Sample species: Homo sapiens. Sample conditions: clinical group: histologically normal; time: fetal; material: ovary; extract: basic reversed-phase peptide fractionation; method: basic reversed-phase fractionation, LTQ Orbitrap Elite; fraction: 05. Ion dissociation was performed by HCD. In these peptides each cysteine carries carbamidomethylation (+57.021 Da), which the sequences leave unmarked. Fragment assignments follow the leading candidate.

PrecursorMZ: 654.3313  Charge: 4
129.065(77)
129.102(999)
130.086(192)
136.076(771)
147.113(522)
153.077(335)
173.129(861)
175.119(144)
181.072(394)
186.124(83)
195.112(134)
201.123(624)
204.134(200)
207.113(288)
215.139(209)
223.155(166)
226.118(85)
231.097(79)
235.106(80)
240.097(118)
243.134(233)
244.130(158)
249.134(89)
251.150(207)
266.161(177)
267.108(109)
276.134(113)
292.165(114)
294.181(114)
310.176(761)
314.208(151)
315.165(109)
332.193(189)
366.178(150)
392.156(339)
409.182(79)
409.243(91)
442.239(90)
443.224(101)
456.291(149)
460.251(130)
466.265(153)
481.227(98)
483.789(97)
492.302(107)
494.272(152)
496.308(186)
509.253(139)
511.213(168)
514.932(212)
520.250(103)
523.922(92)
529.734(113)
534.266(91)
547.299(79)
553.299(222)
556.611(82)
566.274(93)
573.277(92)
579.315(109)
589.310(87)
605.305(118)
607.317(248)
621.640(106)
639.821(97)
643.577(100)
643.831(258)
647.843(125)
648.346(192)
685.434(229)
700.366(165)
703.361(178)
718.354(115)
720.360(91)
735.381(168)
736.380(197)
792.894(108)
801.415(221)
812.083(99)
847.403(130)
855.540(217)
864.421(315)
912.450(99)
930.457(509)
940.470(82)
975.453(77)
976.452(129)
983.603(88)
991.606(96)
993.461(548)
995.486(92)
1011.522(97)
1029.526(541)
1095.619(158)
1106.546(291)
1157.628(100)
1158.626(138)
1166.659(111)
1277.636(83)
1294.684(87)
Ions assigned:
  147.113 y1
  310.176 y2
  409.243 y3
  466.265 y4
  553.299 y5
  700.366 y6
  801.415 y7
  930.457 y8
  1029.526 y9
  1157.628 y10
  579.315 y10^2
  1294.684 y11
  647.843 y11^2
  812.083 y21^3
  181.072 b1
  409.182 b3
  736.380 b6
  605.305 b15^3
  129.102 y1-H2O
  130.086 y1-NH3
  292.165 y2-H2O
  912.450 y8-H2O
  1011.522 y9-H2O
  703.361 y12-H2O^2
  995.486 y17-NH3^2
  520.250 b4-NH3
  847.403 b7-NH3
  481.227 b8-NH3^2
  153.077 a1
  266.161 a2
  226.118 int SGV-H2O
  244.130 int SGV
  315.165 int DKA
  366.178 int VEH
  443.224 int DKAQ
  494.272 int VEHK
  136.076 imm(Y)
  648.346 y11^2+i
  1158.626 y10+i
Sequence: (carb)-HLDKAQQNNVEHKVETFSGVYK [99%]
PTMs: carbamylation on the N-terminus
Bond coverage: 14 of 21
Protein's organism: Homo sapiens